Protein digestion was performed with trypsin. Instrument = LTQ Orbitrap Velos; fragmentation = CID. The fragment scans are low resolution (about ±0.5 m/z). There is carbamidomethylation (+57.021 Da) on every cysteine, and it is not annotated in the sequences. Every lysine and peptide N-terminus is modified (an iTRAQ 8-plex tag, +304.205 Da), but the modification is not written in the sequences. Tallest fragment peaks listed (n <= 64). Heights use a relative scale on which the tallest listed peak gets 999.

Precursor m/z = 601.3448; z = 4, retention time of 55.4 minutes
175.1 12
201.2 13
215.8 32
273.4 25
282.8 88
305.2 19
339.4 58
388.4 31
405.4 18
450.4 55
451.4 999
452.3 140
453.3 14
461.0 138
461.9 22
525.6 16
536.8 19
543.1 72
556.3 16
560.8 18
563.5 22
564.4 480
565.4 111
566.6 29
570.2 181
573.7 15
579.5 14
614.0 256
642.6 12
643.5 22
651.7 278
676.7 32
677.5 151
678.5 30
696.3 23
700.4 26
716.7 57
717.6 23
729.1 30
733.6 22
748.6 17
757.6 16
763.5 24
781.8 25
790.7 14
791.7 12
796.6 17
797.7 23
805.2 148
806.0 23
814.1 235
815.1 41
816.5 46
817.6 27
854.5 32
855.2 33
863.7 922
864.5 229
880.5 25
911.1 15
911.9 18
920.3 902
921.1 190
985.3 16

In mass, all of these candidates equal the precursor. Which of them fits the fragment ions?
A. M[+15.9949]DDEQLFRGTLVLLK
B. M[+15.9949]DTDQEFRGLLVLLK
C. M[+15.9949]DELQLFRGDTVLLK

Answer: C

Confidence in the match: 99%
Fragment ions:
  451.4 y1
  564.4 y2
  282.8 y2++
  339.4 y3++
  733.6 y10++
  797.7 y11++
  570.2 y12+++
  696.3 b3
  763.5 b10++
  814.1 b11++
  863.7 b12++
  920.3 b13++
  805.2 b11-H2O++
  677.5 y3 or b8++
  565.4 y2 13C